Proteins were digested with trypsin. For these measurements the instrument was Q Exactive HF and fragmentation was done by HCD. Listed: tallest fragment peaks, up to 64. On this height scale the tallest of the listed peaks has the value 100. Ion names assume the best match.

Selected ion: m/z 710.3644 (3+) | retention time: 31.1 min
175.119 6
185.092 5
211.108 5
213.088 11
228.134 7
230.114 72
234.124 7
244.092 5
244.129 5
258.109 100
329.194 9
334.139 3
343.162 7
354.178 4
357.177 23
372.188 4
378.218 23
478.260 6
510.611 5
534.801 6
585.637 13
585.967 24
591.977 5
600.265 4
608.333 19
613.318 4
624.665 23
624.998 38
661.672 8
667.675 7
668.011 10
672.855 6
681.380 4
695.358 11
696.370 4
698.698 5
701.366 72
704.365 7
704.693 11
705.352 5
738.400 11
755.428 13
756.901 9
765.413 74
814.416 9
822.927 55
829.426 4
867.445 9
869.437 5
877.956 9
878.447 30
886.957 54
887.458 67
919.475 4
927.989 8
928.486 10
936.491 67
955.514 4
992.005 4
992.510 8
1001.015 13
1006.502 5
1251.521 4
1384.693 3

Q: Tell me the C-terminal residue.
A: Arginine [R].

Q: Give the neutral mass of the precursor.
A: It comes to 2128.071 Da, via (m/z − 1.00728) × 3.

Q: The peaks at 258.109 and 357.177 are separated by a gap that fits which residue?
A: Gap 99.068: valine (V), residue mass 99.068.

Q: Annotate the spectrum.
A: 175.119 y1; 228.134 internal VQ; 230.114 a2; 244.092 internal QD; 244.129 internal DK; 258.109 b2; 329.194 y3; 334.139 internal GEF; 343.162 internal VQD; 357.177 b3; 372.188 internal QDK; 378.218 y8++; 478.260 y10++; 534.801 y11++; 600.265 b5; 608.333 y12++; 624.665 y18+++; 624.998 y18+++ 13C; 667.675 y19+++; 668.011 y19+++ 13C; 672.855 y13++; 681.380 y7-NH3; 701.366 y14++; 704.365 precursor-H2O+++; 704.693 precursor-NH3+++; 738.400 y8-NH3; 755.428 y8; 756.901 y15-NH3++; 765.413 y15++; 814.416 y16-NH3++; 822.927 y16++; 867.445 y9-NH3; 877.956 y17-H2O++; 878.447 y17-NH3++; 886.957 y17++; 887.458 y17++ 13C; 936.491 y18++; 955.514 y10; 992.005 y19-H2O++; 992.510 y19-H2O++ 13C; 1001.015 y19++; 1384.693 y14-NH3

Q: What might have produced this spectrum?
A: [Carbamidomethyl]-AEVQDKGEFLAEGGGVRGPR (fairly high)